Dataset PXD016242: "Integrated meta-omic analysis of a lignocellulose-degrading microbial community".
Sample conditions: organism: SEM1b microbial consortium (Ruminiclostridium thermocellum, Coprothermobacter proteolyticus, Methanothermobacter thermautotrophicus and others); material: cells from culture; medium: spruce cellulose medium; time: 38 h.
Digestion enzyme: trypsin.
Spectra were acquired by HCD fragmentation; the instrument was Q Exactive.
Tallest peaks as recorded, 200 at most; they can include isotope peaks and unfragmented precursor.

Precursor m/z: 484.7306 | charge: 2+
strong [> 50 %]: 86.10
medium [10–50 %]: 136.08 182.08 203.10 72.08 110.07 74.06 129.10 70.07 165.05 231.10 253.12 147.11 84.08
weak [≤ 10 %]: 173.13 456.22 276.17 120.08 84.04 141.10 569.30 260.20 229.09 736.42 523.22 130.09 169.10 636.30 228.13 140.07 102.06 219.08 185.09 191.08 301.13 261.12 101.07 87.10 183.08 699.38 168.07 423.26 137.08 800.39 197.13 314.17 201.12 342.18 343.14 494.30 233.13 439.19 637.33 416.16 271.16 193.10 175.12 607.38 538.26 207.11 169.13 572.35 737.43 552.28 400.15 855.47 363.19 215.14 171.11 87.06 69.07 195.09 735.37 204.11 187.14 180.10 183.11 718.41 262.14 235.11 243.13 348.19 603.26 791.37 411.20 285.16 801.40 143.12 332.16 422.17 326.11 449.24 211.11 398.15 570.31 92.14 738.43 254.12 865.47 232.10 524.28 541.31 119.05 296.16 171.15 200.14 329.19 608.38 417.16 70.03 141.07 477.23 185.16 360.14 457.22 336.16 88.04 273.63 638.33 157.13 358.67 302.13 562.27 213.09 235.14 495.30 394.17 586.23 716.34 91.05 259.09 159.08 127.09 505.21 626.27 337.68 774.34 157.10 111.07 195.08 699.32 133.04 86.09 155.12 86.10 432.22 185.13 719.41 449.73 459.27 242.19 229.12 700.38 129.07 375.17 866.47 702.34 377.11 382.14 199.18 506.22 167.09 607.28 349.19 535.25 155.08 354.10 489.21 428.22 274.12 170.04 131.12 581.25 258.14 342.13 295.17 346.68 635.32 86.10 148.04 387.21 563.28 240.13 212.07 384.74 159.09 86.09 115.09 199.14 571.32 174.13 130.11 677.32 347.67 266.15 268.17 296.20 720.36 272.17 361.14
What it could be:
1) INNNIM[Oxidation]AY [firm, 99%]
Calculated mass: 967.4433 Da
Error: +3.4 ppm
Bonds covered: 6 of 7
Measured neutral mass: 967.447 Da
Specificity: one end was not made by the enzyme
Residues the ladder does not order: I1-N2
Assigned peaks:
ion	m/z
immonium L/I	86.10
immonium N	87.06
immonium Y	136.08
immonium Y iso1	137.08
y1	182.08
y1 iso1	183.08
a2	200.14
b2-NH3	211.11
b2	228.13
y2-H2O	235.11
y2	253.12
y2 iso1	254.12
int IM[Oxidation]A	332.16
y3-CH4SO	336.16
b3	342.18
int NNN	343.14
int NIM[Oxidation]	375.17
y3-H2O	382.14
y3	400.15
a4	428.22
b4-NH3	439.19
y4-CH4SO	449.24
b4	456.22
b4 iso1	457.22
int NNIM[Oxidation]	489.21
a5	541.31
b5-NH3	552.28
y5-CH4SO	563.28
b5	569.30
b5 iso1	570.31
y6-CH4SO	677.32
b6-NH3	699.32
b6	716.34
y7-CH4SO	791.37